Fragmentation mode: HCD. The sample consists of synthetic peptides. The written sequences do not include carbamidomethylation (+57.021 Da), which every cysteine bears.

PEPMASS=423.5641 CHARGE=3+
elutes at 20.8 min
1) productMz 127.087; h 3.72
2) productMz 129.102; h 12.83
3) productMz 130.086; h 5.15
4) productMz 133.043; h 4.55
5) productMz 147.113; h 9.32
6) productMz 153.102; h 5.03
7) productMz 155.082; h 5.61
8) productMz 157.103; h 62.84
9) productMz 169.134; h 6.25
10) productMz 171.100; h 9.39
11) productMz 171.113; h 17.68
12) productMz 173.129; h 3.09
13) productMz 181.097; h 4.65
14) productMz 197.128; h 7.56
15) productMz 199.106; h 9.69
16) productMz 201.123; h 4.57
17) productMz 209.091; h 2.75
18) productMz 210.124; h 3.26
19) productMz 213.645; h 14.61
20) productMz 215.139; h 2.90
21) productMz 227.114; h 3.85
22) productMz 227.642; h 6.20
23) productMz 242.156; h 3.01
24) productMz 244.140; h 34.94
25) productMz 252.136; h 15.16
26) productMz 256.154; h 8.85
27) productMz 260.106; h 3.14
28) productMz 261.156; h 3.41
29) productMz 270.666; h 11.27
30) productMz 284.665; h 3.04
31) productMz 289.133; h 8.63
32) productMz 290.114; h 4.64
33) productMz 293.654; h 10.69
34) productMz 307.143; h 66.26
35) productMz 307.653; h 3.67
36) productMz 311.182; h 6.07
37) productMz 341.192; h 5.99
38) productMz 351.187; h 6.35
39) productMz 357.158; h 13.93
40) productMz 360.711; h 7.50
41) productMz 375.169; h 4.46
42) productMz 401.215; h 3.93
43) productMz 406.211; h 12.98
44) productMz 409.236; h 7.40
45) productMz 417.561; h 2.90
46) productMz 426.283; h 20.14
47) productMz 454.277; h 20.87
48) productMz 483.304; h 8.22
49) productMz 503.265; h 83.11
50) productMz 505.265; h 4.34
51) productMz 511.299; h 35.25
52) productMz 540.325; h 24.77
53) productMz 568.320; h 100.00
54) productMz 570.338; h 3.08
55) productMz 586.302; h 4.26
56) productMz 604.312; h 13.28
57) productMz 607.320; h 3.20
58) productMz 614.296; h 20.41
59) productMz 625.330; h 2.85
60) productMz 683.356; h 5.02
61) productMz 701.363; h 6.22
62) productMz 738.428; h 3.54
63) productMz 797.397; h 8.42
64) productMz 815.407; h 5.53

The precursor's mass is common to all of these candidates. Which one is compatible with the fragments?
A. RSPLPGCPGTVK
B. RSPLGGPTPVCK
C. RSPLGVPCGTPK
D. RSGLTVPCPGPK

B
For the b and y ions, the match counts are 7 for A, 18 for B, 9 for C and 2 for D.

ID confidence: 99%
Identified fragments: GP-28 internal 127.087 | y(1)-18 129.102 | y(1)-17 130.086 | imm(C(cam)) 133.043 | y(1) 147.113 | GP internal 155.082 | PV-28 internal 169.134 | b(3)(2+) 171.100 | LG internal 171.113 | PT-18 internal 181.097 | PV internal 197.128 | PT internal 199.106 | b(2)-17 227.114 | b(4)(2+) 227.642 | b(2) 244.140 | y(4)(2+) 252.136 | b(5)(2+) 256.154 | VC internal 260.106 | b(6)(2+) 284.665 | y(2)-18 289.133 | y(2)-17 290.114 | y(5)-18(2+) 293.654 | y(2) 307.143 | b(3) 341.192 | y(6)(2+) 351.187 | PVC internal 357.158 | y(3) 406.211 | prec-18(3+) 417.561 | a(4) 426.283 | b(4) 454.277 | a(5) 483.304 | y(4) 503.265 | b(5) 511.299 | a(6) 540.325 | b(6) 568.320 | y(5)-18 586.302 | y(5) 604.312 | y(6)-18 683.356 | y(6) 701.363 | y(8)-18 797.397 | y(8) 815.407